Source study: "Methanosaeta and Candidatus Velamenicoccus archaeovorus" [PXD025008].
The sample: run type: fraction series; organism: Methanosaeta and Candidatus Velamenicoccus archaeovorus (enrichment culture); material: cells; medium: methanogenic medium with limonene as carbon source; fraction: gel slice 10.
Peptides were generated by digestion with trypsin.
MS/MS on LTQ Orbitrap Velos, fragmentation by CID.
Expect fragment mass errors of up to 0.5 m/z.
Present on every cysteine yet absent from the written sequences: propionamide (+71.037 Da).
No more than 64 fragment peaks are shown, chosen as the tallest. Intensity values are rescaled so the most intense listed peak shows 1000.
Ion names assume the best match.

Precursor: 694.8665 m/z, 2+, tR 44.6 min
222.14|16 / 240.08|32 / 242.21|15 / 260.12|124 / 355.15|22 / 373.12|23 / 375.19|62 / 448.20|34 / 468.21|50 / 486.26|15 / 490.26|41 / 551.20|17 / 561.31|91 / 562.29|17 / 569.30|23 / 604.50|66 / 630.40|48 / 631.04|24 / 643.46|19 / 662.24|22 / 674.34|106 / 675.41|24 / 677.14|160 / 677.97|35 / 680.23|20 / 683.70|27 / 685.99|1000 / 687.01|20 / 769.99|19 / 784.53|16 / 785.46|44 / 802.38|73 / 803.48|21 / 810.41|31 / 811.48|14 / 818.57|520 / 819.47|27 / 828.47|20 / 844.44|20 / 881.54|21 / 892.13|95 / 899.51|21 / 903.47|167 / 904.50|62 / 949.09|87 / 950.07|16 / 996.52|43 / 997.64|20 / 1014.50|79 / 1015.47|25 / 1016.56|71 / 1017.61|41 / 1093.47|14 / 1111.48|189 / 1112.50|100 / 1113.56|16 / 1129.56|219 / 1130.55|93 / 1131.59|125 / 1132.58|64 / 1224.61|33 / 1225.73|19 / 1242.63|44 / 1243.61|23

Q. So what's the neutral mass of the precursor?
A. The calculation (m/z − 1.00728) × 2 returns 1387.718 Da.

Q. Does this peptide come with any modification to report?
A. Negative.

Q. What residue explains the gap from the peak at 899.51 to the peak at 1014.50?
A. The gap amounts to 114.99; the matching residue is aspartate (D) at residue mass 115.03.

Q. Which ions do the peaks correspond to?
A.
260.12  y2
375.19  y3
490.26  y4
561.31  y5
674.34  y6
802.38  y7
903.47  y8
1016.56  y9
1131.59  y10
630.40  y11^2
373.12  b3
486.26  b4
828.47  b7
899.51  b8
1014.50  b9
1129.56  b10
242.21  y2-18
785.46  y7-17
240.08  b2-18
355.15  b3-18
468.21  b4-18
569.30  b5-18
810.41  b7-18
881.54  b8-18
996.52  b9-18
1111.48  b10-18
1224.61  b11-18
685.99  p-18^2
562.29  y5 13C
675.41  y6 13C
803.48  y7 13C
904.50  y8 13C
997.64  b9-18 13C
1015.47  b9 13C
1017.61  y9 13C
1130.55  b10 13C
1132.58  y10 13C

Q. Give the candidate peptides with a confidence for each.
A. {"EKDLTQLADDIK": 0.99}

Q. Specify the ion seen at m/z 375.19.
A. The peak at m/z 375.19 is the ion y3, which here means the last 3 residues (DIK), charge 1+.

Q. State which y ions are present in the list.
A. y2, y3, y4, y5, y6, y7, y8, y9, y10 and y11.

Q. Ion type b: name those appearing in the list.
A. b3, b4, b7, b8, b9 and b10.

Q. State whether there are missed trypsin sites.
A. 1 altogether: after K2.